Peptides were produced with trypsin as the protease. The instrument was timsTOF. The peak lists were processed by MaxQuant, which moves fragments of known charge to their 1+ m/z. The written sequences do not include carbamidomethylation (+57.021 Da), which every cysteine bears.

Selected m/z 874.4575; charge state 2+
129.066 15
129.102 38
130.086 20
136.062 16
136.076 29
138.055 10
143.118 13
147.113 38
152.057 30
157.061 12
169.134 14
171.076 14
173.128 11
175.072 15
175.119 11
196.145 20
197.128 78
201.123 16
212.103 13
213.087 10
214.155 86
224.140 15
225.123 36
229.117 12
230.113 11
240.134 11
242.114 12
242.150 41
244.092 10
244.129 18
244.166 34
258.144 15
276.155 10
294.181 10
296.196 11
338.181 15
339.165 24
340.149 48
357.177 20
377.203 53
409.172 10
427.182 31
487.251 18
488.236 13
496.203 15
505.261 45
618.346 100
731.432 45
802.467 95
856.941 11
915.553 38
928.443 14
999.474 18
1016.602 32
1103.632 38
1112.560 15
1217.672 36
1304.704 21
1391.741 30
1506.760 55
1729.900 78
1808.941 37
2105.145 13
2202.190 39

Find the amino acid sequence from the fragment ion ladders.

From precursor m/z 874.4575 and charge 2+, the neutral mass comes to 1746.900 Da.

y series, C-terminal residue first, counted from water plus a proton (19.018):
y1 147.113: +128.095 = K
y2 276.155: +129.042 = E
y3 377.203: +101.048 = T
y4 505.261: +128.058 = Q
y5 618.346: +113.085 = L/I
y6 731.432: +113.086 = L/I
y7 802.467: +71.035 = A
y8 915.553: +113.086 = L/I
y9 1016.602: +101.049 = T
y10 1103.632: +87.030 = S
y11 1217.672: +114.040 = N
y12 1304.704: +87.032 = S
y13 1391.741: +87.037 = S
y14 1506.760: +115.019 = D
Interval from the last y ion to the full peptide (MH+): 241.15 = a mass that would fit L/I + Q

b ions read from the N-terminal end; the starting point is a proton (1.007):
b2 242.150: +241.143 = a mass that would fit L/I + Q
b3 357.177: +115.027 = D

Sequence with mass gaps: <gap 241.143>DSSNSTLALLQTEK. Read L as L or I.

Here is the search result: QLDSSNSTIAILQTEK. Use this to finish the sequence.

- QL: calculated 241.143, observed 241.143
The peptide's calculated mass is 1746.900 Da.

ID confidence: secure
Peak identities:
129.102 → y1-H2O
130.086 → y1-NH3
147.113 → y1
157.061 → int SS-H2O
175.072 → int SS
201.123 → int LD-CO
212.103 → int QT-H2O
214.155 → a2
224.140 → b2-H2O
225.123 → b2-NH3
229.117 → int LD
230.113 → int QT
242.150 → b2
258.144 → y2-H2O
276.155 → y2
339.165 → b3-H2O
340.149 → b3-NH3
357.177 → b3
377.203 → y3
427.182 → b4-NH3
487.251 → y4-H2O
488.236 → y4-NH3
505.261 → y4
618.346 → y5
731.432 → y6
802.467 → y7
915.553 → y8
928.443 → b9-H2O
999.474 → b10-H2O
1016.602 → y9
1103.632 → y10
1112.560 → b11-H2O
1217.672 → y11
1304.704 → y12
1391.741 → y13
1506.760 → y14